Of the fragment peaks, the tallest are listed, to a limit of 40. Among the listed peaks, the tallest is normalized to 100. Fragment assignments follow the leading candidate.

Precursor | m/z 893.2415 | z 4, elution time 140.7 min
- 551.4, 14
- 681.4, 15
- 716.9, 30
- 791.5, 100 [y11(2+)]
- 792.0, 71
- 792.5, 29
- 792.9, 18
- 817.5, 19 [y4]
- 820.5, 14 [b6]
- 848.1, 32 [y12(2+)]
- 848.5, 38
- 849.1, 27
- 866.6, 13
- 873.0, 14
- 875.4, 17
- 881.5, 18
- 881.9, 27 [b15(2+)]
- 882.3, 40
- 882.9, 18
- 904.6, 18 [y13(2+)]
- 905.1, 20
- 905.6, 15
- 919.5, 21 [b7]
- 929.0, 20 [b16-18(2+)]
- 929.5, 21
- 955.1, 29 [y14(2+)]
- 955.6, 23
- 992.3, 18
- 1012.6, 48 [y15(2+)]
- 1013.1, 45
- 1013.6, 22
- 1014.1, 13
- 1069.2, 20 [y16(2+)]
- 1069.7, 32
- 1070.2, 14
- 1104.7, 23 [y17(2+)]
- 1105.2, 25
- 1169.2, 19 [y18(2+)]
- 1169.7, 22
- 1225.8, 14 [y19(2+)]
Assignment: [iTRAQ8plex]-EGNASGVSLLEALDTILPPTRPTDK[iTRAQ8plex]PLR as its M+1 isotope, 35%; alternatively other, 65%
Neutral mass: 3568.937 Da (M+1 peak)

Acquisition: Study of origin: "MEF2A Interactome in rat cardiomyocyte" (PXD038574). Sample species: Rattus norvegicus. Sample details: strain: Sprague Dawley; material: primary neonatal cardiomyocytes; treatment: anti-Flag immunoprecipitation; medium: DMEM/F12 with 10% fetal bovine serum; mixed conditions: 3 Flag-MEF2A transfected and 3 non-transfected control IPs. The digestion used trypsin. The measurements used Orbitrap Fusion as the mass spectrometer and CID for fragmentation. The fragment scans are low resolution (about ±0.5 m/z).